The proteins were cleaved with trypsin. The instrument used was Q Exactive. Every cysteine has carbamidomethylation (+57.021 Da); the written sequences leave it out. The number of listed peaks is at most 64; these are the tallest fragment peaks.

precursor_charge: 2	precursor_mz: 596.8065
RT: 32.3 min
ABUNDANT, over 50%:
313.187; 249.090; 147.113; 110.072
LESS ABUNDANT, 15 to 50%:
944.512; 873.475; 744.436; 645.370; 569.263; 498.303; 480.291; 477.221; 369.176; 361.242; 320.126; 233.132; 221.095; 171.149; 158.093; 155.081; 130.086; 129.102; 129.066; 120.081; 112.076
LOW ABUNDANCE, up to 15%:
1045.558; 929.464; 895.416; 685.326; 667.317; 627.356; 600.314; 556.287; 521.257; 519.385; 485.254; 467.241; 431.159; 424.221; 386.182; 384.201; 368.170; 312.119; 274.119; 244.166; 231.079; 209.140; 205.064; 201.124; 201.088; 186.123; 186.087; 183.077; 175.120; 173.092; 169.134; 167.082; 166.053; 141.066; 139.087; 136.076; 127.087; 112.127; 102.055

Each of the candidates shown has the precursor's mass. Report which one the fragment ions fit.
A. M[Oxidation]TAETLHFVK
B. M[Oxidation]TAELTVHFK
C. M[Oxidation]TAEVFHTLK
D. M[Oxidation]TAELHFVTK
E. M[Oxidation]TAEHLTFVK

Answer: C
Matched fragment ions of the b and y series: 7 for A, 7 for B, 10 for C, 7 for D and 7 for E.

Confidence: almost certain, 99%
Fragment annotation: 147.113 is y1; 361.242 is y3; 498.303 is y4; 645.370 is y5; 744.436 is y6; 873.475 is y7; 944.512 is y8; 1045.558 is y9; 249.090 is b2; 320.126 is b3; 129.102 is y1-H2O; 130.086 is y1-NH3; 480.291 is y4-H2O; 627.356 is y5-H2O; 231.079 is b2-H2O; 431.159 is b4-H2O; 221.095 is a2; 155.081 is internal TA-H2O; 173.092 is internal TA; 368.170 is internal FHT-H2O; 384.201 is internal VFH; 386.182 is internal FHT; 102.055 is imm. E; 110.072 is imm. H; 120.081 is imm. F